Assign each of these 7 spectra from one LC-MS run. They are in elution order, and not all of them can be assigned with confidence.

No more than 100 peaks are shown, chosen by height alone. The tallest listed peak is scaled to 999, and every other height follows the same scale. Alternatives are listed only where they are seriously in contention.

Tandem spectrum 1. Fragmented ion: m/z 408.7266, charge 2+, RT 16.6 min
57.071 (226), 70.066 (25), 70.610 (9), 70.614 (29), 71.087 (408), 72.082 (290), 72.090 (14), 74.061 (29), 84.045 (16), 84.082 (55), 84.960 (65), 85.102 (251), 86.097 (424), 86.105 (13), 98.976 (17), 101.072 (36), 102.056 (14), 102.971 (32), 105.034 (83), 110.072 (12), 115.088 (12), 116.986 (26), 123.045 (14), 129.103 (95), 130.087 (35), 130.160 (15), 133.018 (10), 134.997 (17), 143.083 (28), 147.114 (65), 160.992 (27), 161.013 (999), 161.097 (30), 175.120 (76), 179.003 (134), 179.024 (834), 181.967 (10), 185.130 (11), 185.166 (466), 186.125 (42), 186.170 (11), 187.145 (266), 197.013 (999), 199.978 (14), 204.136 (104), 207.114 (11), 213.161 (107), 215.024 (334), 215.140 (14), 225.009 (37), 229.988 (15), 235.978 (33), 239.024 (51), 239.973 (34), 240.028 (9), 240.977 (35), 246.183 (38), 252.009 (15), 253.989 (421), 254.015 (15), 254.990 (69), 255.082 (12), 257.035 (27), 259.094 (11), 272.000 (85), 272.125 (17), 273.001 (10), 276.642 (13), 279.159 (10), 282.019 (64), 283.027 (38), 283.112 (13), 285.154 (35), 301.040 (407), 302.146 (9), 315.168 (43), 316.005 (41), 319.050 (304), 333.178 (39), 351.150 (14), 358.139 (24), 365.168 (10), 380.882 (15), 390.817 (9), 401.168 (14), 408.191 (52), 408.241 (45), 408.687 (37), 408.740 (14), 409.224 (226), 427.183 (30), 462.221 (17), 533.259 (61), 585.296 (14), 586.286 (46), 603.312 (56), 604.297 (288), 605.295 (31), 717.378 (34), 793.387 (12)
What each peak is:
147.114: y1
204.136: y2
333.178: y3
462.221: y4
533.259: y5
604.297: y6
717.378: y7
213.161: b2
129.103: y1-H2O
130.087: y1-NH3
186.125: y2-H2O
315.168: y3-H2O
586.286: y6-H2O
185.166: a2
272.125: int(AAE)
401.168: int(AAEE)
72.082: immonium V
84.045: immonium E-H2O
84.082: immonium K-NH3
86.097: immonium L/I
102.056: immonium E
186.170: a2 13C
605.295: y6 13C
Candidate: VIAAEEGK
Chance of being right: 0.99
Runners-up: -
Theoretical neutral mass: 815.4389 Da
Precursor mass error: -0.3 ppm
Share of listed intensity explained: 23%

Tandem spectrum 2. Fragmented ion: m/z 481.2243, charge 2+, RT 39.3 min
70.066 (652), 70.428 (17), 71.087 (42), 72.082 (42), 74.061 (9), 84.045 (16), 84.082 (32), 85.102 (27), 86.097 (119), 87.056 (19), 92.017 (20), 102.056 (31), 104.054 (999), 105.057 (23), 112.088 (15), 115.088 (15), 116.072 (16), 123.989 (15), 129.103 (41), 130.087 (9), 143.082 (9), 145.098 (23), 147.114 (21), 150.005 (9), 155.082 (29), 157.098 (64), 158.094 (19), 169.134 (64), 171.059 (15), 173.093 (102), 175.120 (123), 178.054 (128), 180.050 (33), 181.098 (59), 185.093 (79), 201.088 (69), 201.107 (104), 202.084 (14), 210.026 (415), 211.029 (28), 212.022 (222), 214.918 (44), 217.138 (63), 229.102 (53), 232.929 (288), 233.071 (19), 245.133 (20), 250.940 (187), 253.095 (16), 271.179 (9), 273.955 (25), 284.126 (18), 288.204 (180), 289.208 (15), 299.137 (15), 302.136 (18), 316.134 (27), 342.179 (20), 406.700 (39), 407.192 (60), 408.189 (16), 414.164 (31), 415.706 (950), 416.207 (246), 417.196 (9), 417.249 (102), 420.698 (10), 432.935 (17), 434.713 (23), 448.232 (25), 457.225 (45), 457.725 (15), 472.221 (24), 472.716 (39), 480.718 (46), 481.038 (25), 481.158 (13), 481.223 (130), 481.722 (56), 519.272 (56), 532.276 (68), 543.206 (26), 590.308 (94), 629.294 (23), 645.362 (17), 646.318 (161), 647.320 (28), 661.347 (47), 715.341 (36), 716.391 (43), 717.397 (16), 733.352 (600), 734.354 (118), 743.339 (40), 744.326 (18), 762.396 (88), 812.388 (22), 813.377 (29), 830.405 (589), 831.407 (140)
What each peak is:
175.120: y1
288.204: y2
417.249: y3
532.276: y4
646.318: y5
733.352: y6
830.405: y7
415.706: y7^2
229.102: b2
316.134: b3
158.094: y1-NH3
271.179: y2-NH3
629.294: y5-NH3
715.341: y6-H2O
812.388: y7-H2O
813.377: y7-NH3
406.700: y7-H2O^2
407.192: y7-NH3^2
201.107: a2
472.221: parent-H2O^2
472.716: parent-NH3^2
481.223: parent^2
157.098: int(PS-CO)
185.093: int(PS)
202.084: int(SN)
299.137: int(PSN)
414.164: int(PSND)
543.206: int(PSNDE)
70.066: immonium P
84.045: immonium E-H2O
86.097: immonium L/I
87.056: immonium N
102.056: immonium E
104.054: immonium M
112.088: immonium R-NH3
105.057: immonium M 13C
289.208: y2 13C
416.207: y7^2 13C
481.722: parent^2 13C
647.320: y5 13C
734.354: y6 13C
831.407: y7 13C
Candidate: MPSNDEIR
Chance of being right: 0.50
Runners-up: MPSNDELR, 0.50

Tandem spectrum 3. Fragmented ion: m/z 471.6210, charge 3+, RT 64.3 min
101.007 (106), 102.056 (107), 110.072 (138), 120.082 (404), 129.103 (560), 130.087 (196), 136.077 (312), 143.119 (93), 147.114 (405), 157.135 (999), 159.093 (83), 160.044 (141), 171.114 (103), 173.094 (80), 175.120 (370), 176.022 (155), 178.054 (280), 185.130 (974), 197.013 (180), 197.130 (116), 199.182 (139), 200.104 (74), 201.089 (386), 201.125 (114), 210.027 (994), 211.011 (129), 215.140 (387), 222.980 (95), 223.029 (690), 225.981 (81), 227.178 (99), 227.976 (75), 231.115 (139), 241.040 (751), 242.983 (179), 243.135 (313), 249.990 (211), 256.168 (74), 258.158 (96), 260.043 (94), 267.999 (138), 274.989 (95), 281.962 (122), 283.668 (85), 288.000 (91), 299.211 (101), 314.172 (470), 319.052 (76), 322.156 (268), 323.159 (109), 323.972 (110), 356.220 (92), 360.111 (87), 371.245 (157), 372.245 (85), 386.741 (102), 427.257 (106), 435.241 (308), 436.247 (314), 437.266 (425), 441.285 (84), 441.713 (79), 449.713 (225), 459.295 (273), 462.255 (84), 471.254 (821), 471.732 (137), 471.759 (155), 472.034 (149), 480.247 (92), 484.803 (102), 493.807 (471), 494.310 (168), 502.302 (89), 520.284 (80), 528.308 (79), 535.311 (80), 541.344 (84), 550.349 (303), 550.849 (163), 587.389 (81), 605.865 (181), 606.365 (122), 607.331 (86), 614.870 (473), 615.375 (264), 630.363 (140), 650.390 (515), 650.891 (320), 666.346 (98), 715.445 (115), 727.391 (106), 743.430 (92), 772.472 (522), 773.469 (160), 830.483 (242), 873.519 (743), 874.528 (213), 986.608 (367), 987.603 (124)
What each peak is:
147.114: y1
459.295: y4
587.389: y5
715.445: y7
772.472: y8
386.741: y8^2
873.519: y9
437.266: y9^2
986.608: y10
493.807: y10^2
550.349: y11^2
614.870: y12^2
650.390: y13^2
185.130: b2
314.172: b3
427.257: b4
129.103: y1-H2O
130.087: y1-NH3
441.285: y4-H2O
484.803: y10-H2O^2
541.344: y11-H2O^2
605.865: y12-H2O^2
157.135: a2
356.220: int(EIL)
102.056: immonium E
494.310: y10^2 13C
550.849: y11^2 13C
606.365: y12-H2O^2 13C
615.375: y12^2 13C
650.891: y13^2 13C
773.469: y8 13C
874.528: y9 13C
987.603: y10 13C
Candidate: IAEILTGGAKPSKK
Chance of being right: 0.99
Runners-up: -
Theoretical neutral mass: 1411.8399 Da
Precursor mass error: +0.9 ppm
Share of listed intensity explained: 45%

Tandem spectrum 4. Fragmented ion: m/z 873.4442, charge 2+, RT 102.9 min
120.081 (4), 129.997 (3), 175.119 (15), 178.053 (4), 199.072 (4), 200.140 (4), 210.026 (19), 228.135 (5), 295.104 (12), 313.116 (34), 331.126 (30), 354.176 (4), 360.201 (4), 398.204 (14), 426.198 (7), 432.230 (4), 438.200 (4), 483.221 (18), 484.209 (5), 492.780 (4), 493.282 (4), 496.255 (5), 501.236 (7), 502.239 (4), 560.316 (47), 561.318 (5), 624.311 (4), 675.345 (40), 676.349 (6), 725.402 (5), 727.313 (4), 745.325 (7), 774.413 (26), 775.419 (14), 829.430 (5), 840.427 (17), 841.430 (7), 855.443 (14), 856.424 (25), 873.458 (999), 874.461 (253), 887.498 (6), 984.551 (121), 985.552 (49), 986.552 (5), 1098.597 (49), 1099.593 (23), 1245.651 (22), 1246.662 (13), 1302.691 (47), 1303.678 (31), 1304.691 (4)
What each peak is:
175.119: y1
560.316: y5
675.345: y6
774.413: y7
887.498: y8
984.551: y9
492.780: y9^2
1098.597: y10
1245.651: y11
1302.691: y12
331.126: b3
501.236: b5
199.072: b2-H2O
313.116: b3-H2O
426.198: b4-H2O
483.221: b5-H2O
484.209: b5-NH3
745.325: b7-NH3
200.140: int(NL-CO)
228.135: int(NL)
120.081: immonium F
493.282: y9^2 13C
502.239: b5 13C
561.318: y5 13C
676.349: y6 13C
775.419: y7 13C
985.552: y9 13C
986.552: y9 13C2
1099.593: y10 13C
1246.662: y11 13C
Candidate: ESNLGFNPIVDGTNLR
Chance of being right: 0.99
Runners-up: -
Theoretical neutral mass: 1744.8744 Da
Precursor mass error: -0.3 ppm
Share of listed intensity explained: 30%

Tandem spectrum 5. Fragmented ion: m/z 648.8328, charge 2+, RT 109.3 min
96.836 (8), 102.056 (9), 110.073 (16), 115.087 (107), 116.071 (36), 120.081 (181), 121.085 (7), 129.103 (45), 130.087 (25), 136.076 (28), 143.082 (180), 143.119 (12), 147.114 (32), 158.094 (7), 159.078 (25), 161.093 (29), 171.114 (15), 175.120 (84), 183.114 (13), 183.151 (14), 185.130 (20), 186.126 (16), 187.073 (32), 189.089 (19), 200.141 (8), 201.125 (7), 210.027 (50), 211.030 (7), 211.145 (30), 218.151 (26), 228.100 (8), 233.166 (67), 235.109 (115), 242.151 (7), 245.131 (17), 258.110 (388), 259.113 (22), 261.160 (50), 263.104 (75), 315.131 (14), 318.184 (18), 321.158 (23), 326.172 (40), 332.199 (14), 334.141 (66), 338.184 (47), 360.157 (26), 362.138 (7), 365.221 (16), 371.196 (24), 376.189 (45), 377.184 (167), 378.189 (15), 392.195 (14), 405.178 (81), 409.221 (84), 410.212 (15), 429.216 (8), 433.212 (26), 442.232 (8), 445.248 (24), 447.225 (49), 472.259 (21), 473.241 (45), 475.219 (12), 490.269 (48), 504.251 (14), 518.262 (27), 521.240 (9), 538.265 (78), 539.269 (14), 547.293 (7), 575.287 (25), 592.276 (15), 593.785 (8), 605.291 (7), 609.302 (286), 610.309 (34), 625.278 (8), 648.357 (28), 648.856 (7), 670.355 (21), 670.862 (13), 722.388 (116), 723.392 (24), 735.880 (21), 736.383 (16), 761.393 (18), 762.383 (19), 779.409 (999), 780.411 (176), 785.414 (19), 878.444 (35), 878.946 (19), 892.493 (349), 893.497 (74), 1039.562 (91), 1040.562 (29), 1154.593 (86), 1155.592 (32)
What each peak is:
175.120: y1
338.184: y2
409.221: y3
538.265: y4
609.302: y5
722.388: y6
779.409: y7
892.493: y8
1039.562: y9
1154.593: y10
143.082: b2
258.110: b3
405.178: b4
518.262: b5
575.287: b6
158.094: y1-NH3
321.158: y2-NH3
392.195: y3-NH3
521.240: y4-NH3
592.276: y5-NH3
761.393: y7-H2O
762.383: y7-NH3
670.355: b7-H2O
115.087: a2
377.184: a4
490.269: a5
547.293: a6
143.119: int(LG-CO)
159.078: int(AD-CO)
171.114: int(LG)
185.130: int(IA)
187.073: int(AD)
233.166: int(FL-CO)
235.109: int(AY)
242.151: int(GIA)
261.160: int(FL)
263.104: int(DF)
318.184: int(FLG)
334.141: int(ADF)
371.196: int(GIAE)
376.189: int(DFL)
433.212: int(DFLG)
447.225: int(ADFL)
102.056: immonium E
120.081: immonium F
136.076: immonium Y
121.085: immonium F 13C
259.113: b3 13C
378.189: a4 13C
539.269: y4 13C
610.309: y5 13C
723.392: y6 13C
780.411: y7 13C
893.497: y8 13C
1040.562: y9 13C
1155.592: y10 13C
Candidate: AADFLGIAEAYR
Chance of being right: 0.99
Runners-up: -
Theoretical neutral mass: 1295.6510 Da
Precursor mass error: +0.0 ppm
Share of listed intensity explained: 85%

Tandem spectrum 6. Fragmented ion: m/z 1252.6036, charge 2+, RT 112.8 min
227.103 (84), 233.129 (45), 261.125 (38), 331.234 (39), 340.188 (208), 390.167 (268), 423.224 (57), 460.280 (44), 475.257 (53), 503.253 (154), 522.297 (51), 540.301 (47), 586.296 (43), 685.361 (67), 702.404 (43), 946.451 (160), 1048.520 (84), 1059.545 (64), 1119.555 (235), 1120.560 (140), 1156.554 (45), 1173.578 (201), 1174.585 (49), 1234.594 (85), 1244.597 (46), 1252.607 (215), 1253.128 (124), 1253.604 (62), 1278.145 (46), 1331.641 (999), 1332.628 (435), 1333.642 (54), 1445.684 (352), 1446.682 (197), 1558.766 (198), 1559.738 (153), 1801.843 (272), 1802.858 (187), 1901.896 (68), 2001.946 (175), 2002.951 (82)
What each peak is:
331.234: y3
460.280: y4
702.404: y6
1048.520: y10
1119.555: y11
1234.594: y12
1331.641: y13
1445.684: y14
1558.766: y15
1801.843: y17
2001.946: y19
261.125: b2
390.167: b3
503.253: b4
946.451: b8
1059.545: b9
1173.578: b10
586.296: b5-H2O
685.361: b6-H2O
1156.554: b10-NH3
233.129: a2
475.257: a4
1252.607: parent^2
227.103: int(PE)
340.188: int(PEI)
540.301: int(PEITV)
1120.560: y11 13C
1174.585: b10 13C
1446.682: y14 13C
1802.858: y17 13C
2002.951: y19 13C
Candidate: YPEITVNELNPDAGSSDEIEAIK
Chance of being right: 0.99
Runners-up: -
Theoretical neutral mass: 2503.1966 Da
Precursor mass error: -1.6 ppm
Share of listed intensity explained: 82%

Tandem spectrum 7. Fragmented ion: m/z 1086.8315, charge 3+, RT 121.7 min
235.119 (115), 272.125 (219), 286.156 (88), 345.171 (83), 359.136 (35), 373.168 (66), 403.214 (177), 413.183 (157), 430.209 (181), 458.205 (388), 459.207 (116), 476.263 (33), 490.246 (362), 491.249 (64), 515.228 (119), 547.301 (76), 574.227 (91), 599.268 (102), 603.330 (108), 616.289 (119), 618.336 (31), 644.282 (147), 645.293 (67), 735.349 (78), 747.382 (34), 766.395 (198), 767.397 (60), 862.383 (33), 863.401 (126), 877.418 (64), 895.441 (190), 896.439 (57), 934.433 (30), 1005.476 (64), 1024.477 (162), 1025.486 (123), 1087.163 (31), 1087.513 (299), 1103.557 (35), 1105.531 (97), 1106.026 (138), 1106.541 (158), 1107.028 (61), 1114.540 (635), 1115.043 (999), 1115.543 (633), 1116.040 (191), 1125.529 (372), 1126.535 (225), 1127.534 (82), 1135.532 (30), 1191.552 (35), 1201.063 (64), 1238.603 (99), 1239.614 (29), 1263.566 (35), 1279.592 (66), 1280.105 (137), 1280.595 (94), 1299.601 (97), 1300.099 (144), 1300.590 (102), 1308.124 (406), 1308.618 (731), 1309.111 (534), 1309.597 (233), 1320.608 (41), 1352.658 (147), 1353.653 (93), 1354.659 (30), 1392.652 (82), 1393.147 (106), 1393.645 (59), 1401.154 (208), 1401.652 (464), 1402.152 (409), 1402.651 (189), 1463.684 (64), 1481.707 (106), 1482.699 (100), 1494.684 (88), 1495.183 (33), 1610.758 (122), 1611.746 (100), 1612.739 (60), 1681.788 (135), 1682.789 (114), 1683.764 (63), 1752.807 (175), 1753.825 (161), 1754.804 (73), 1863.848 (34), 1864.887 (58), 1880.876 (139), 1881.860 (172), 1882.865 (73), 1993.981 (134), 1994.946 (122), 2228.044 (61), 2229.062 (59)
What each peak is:
403.214: y3
490.246: y4
603.330: y5
766.395: y6
895.441: y7
1024.477: y8
1125.529: y9
1238.603: y10
1352.658: y11
1481.707: y12
1610.758: y13
1681.788: y14
1752.807: y15
1880.876: y16
1993.981: y17
2228.044: y19
1114.540: y19^2
1279.592: y23^2
1308.124: y24^2
1401.154: y25^2
272.125: b3
458.205: b4
644.282: b5
877.418: y7-H2O
1463.684: y12-H2O
1863.848: y16-NH3
1105.531: y19-H2O^2
1191.552: y21-H2O^2
1299.601: y24-NH3^2
1392.652: y25-NH3^2
430.209: a4
616.289: a5
235.119: int(PH)
286.156: int(VW)
345.171: int(WW-CO)
373.168: int(WW)
476.263: int(PHLQ)
547.301: int(PHLQA)
618.336: int(PHLQAA)
459.207: b4 13C
491.249: y4 13C
767.397: y6 13C
896.439: y7 13C
1025.486: y8 13C
1106.026: y19-H2O^2 13C
1115.043: y19^2 13C
1115.543: y19^2 13C2
1116.040: y19^2 13C3
1126.535: y9 13C
1127.534: y9 13C2
1239.614: y10 13C
1280.105: y23^2 13C
1300.099: y24-NH3^2 13C
1300.590: y24-NH3^2 13C2
1308.618: y24^2 13C
1309.111: y24^2 13C2
1353.653: y11 13C
1354.659: y11 13C2
1393.147: y25-NH3^2 13C
1393.645: y25-NH3^2 13C2
1401.652: y25^2 13C
1402.152: y25^2 13C2
1402.651: y25^2 13C3
1482.699: y12 13C
1682.789: y14 13C
2229.062: y19 13C
Candidate: GDVWWGGTGDPHLQAAEENLTEEYISPMR
Chance of being right: 0.99
Runners-up: -
Theoretical neutral mass: 3257.4724 Da
Precursor mass error: +0.1 ppm
Share of listed intensity explained: 80%

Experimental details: The peptides result from digestion with trypsin. Data were collected on Q Exactive.